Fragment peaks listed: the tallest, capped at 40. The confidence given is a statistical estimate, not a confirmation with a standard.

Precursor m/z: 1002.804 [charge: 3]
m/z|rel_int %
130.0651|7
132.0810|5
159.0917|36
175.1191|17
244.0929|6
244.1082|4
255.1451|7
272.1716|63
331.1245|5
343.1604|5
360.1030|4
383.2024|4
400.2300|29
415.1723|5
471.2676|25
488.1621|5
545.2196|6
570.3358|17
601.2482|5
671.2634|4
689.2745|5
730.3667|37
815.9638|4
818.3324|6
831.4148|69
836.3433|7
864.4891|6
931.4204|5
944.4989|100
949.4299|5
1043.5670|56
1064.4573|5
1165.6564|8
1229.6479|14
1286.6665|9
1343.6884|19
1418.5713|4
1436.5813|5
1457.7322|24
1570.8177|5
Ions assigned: y1 175.12 | y2 272.17 | y3 400.23 | y4 471.27 | y5 570.34 | y6 730.37 | y7 831.41 | y8 944.50 | y9 1043.57 | y10 1229.65 | y11 1286.67 | y12 1343.69 | y13 1457.73 | y14 1570.82 | b3 343.16 | b5 545.22 | b7 689.27 | b8 836.34 | b9 949.43 | b10 1064.46 | b13 1436.58 | y2-NH3 255.15 | y3-NH3 383.20 | b7-H2O 671.26 | b8-H2O 818.33 | b9-H2O 931.42 | b13-H2O 1418.57 | int(DQ) 244.09 | int(GW) 244.11 | int(DQS) 331.12 | int(DDE) 360.10 | int(NGGW) 415.17 | int(DDEQ) 488.16 | W immonium 159.09
Possible peptides:
- VDQSDGSFLDDEQINGGWVLTC[Carbamidomethyl]VAQPR (very high)
Theoretical neutral mass: 3005.3825 Da | Taxon: Cajanus cajan | Observed mass: 3005.390 Da | Order not shown by the fragments: V1-Q3, S4-D5, G6-S7, D11-Q13

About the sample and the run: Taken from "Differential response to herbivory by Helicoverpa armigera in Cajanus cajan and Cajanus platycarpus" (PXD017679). The sample analysed here came from Cajanus cajan. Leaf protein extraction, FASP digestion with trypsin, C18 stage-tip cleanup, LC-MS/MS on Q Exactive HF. Proteins were proteolysed with trypsin. The experiment used Q Exactive HF as its mass spectrometer.